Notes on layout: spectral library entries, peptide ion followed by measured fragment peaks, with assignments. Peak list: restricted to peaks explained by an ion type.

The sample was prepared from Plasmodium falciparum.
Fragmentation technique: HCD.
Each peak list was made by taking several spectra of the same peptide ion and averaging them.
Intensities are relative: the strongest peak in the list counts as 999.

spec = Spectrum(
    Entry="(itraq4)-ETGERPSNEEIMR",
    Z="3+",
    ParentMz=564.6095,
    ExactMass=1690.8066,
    msms=[
    (145.108,176,"whole tag"),
    (158.092,148,"y1-NH3"),
    (175.119,170,"y1"),
    (419.243,237,"y3"),
    (548.287,212,"y4"),
    (558.606,473,"precursor-H2O+++"),
    (561.263,250,"b4"),
    (572.769,316,"b9++"),
    (637.292,999,"b10++"),
    (659.313,198,"y11++"),
    (677.327,118,"y5"),
    (693.835,242,"b11++"),
    (700.339,144,"b5-NH3"),
    (701.333,76,"b5-NH3 iso1"),
    (709.838,583,"y12++"),
    (791.374,130,"y6"),
    (878.404,79,"y7"),
    (975.455,255,"y8")
]
)
Reliability: 0.99